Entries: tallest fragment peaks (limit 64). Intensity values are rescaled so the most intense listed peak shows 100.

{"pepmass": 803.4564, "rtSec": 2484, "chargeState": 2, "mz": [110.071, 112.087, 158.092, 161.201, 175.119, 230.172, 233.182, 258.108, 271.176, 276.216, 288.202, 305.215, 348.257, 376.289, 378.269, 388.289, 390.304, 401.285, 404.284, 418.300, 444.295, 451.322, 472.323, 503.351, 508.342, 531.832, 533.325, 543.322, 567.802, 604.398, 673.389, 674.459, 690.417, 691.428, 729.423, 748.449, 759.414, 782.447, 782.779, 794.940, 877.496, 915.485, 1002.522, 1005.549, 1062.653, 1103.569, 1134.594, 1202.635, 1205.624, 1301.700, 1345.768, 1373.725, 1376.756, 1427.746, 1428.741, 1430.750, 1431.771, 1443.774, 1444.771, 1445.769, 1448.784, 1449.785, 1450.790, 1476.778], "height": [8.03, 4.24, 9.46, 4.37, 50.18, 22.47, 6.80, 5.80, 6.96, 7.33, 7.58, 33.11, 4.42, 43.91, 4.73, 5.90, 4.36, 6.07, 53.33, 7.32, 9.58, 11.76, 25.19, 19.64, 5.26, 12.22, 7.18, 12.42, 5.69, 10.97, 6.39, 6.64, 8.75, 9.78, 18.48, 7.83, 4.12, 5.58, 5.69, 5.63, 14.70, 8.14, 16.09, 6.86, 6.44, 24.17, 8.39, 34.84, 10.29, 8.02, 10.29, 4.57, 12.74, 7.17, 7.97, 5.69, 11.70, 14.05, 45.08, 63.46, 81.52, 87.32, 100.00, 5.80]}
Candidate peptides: {"(tmtpro)-VVTSGEQEAILR": "90%"}
Mods: a TMTpro tag on the N-terminus; Elemental formula: C63[13C]7H121N17[15N]2O23; Intensity explained: 41%; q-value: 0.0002; Source protein: Zinc finger protein 483 (ZNF483, Q8TF39); Position in protein: 31-42; Taxon: Homo sapiens; Residues whose order the peaks leave open: none
Peak annotations: 112.087 imm. R-NH3; 158.092 y1-NH3; 175.119 y1; 271.176 y2-NH3; 288.202 y2; 305.215 intact tag; 376.289 a1; 401.285 y3; 404.284 b1; 472.323 y4; 503.351 b2; 604.398 b3; 691.428 b4; 729.423 y6; 748.449 b5; 794.940 p-NH3^2; 877.496 b6; 915.485 y8; 1002.522 y9; 1005.549 b7; 1103.569 y10; 1134.594 b8; 1202.635 y11; 1205.624 b9; 1301.700 b10-NH3

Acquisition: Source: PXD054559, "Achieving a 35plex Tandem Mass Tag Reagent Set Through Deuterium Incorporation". The analysed material came from Homo sapiens. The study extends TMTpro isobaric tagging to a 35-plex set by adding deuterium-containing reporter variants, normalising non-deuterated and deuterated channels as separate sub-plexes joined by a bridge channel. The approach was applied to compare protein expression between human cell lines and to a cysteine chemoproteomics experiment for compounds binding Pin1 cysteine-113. Conditions of this sample: material: cells. Enzymatic digestion was performed using trypsin. MS/MS fragmentation: HCD.